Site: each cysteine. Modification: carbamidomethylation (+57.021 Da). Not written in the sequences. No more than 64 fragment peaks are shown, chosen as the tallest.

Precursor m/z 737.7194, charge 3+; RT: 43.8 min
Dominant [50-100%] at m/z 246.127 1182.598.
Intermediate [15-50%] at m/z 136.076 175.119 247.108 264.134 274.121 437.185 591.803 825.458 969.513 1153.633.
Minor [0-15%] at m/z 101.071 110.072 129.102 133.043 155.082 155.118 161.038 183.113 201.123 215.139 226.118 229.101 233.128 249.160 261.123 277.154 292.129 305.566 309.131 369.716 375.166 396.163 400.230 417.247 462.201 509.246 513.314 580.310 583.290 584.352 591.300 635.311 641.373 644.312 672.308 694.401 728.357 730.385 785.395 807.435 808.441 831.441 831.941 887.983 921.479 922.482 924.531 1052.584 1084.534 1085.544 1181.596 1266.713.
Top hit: CLYLSGNHITQVSPGALGPAR - secure
Mods: only the fixed ones; Formula: C96H155N29O29S; Theoretical neutral mass: 2210.1266 Da; Matched intensity: 60%; Cleavages seen: 14 of 20; Protein match: Chondroadherin-like protein (Chadl, E9Q7T7); Protein's organism: Mus musculus; Order taken from the database: C1-L2, S5-H8, G18-A20
Fragment ions:
246.13 → a2
274.12 → b2
825.46 → y9
437.19 → b3
136.08 → Y immonium
1153.63 → y12
175.12 → y1
969.51 → y19++
400.23 → y4
369.72 → y8++
641.37 → y7
728.36 → b13-H2O++
924.53 → y10
133.04 → a1
110.07 → H immonium
831.94 → y17++ M+1
183.11 → internal LS-H2O
887.98 → y18++
396.16 → internal SGNH
1052.58 → y11
831.44 → y17++
101.07 → Q immonium
215.14 → internal IT
1266.71 → y13
249.16 → internal LY-CO
226.12 → internal PGA
513.31 → y5
277.15 → internal LY
155.08 → internal PG
644.31 → b11++
201.12 → internal LS
584.35 → y6
309.13 → internal GNH
635.31 → b11-H2O++
Likely interfering peptide: QYPYNNLYLER/2 at m/z 736.86, with b2 292.13, y3 417.25, y4 580.31, y6 807.44, y7 921.48, y8 1084.53, y9 1181.60

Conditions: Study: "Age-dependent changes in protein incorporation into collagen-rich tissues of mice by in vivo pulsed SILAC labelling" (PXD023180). Species sampled: Mus musculus. Sample details: treatment: pulsed SILAC heavy lysine diet. Proteins were proteolysed with trypsin. Fragmentation: HCD.